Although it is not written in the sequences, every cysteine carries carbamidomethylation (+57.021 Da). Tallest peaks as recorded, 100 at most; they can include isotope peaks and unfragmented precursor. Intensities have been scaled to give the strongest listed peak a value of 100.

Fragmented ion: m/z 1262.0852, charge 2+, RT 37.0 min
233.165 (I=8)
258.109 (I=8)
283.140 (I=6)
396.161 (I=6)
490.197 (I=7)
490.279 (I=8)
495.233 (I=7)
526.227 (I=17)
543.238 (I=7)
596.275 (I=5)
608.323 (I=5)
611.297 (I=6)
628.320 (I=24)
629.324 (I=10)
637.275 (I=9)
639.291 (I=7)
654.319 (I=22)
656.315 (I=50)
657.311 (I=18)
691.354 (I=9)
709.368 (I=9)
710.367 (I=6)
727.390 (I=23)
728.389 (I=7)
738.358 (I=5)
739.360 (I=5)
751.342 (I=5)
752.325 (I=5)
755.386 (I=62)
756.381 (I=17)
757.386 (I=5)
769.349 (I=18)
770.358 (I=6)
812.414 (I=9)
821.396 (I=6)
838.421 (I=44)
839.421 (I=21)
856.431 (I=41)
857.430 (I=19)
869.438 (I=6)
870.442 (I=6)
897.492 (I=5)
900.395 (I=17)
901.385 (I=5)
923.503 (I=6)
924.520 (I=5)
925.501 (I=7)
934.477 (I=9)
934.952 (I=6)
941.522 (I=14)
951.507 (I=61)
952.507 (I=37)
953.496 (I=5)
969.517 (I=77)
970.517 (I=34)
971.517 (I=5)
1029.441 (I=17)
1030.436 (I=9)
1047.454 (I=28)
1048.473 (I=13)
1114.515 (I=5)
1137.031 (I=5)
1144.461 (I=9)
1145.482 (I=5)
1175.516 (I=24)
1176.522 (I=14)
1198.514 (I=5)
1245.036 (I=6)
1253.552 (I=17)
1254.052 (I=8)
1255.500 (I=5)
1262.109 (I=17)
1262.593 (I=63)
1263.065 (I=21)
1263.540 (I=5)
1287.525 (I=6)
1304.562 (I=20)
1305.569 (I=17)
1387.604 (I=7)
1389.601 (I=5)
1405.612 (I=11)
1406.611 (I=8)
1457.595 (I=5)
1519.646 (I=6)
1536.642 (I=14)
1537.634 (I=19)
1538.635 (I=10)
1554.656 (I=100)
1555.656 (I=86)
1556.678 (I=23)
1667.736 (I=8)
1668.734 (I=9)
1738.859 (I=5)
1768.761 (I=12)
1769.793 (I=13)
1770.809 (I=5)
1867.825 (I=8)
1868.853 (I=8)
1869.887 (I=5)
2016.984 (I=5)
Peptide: FLSNGHVTIPGQQDKDMFQETM (prob. 99%)
Modifications: none | Calculated monoisotopic mass: 2522.1570 Da | Error: -0.5 ppm | Share of listed intensity explained: 63% | Cleavages seen: 10 of 21 | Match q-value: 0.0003 | Organism: Homo sapiens | Observed mass: 2522.156 Da | Stretches of unproven order: F1-H6, G11-Q13, K15-D16, F18-E20, T21-M22
Peak annotations: [(233.165, "a2"), (258.109, "int QE"), (283.140, "int PGQ"), (396.161, "int SNGH"), (490.197, "y4-H2O"), (526.227, "int PGQQD"), (628.320, "a6"), (629.324, "a6 isotope"), (637.275, "y5-H2O"), (639.291, "b6-NH3"), (654.319, "int PGQQDK"), (656.315, "b6"), (727.390, "a7"), (728.389, "a7 isotope"), (738.358, "b7-NH3"), (739.360, "b14-NH3 2+"), (755.386, "b7"), (838.421, "b8-H2O"), (839.421, "b8-H2O isotope"), (856.431, "b8"), (857.430, "b8 isotope"), (869.438, "b16 2+"), (934.952, "b17 2+"), (941.522, "a9"), (951.507, "b9-H2O"), (952.507, "b9-H2O isotope"), (969.517, "b9"), (970.517, "b9 isotope"), (971.517, "b9 2nd isotope"), (1029.441, "y8"), (1030.436, "y8 isotope"), (1137.031, "b20 2+"), (1144.461, "y9"), (1253.552, "precursor-NH3 2+"), (1254.052, "precursor-NH3 2+ isotope"), (1255.500, "y10-NH3"), (1457.595, "y12"), (1536.642, "y13-H2O"), (1537.634, "y13-NH3"), (1538.635, "y13-NH3 isotope"), (1554.656, "y13"), (1555.656, "y13 isotope"), (1667.736, "y14"), (1668.734, "y14 isotope"), (1768.761, "y15"), (1867.825, "y16")]

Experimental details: Sample from Homo sapiens. Recorded for this sample: strain: HEK293T; material: cells; genotype: overexpression of GFP-USF2; treatment: GFP-Trap pull-down (bait GFP-USF2); extract: GFP-Trap eluate. Peptides were produced with trypsin as the protease. Spectra from Orbitrap Exploris 240, fragmentation method HCD.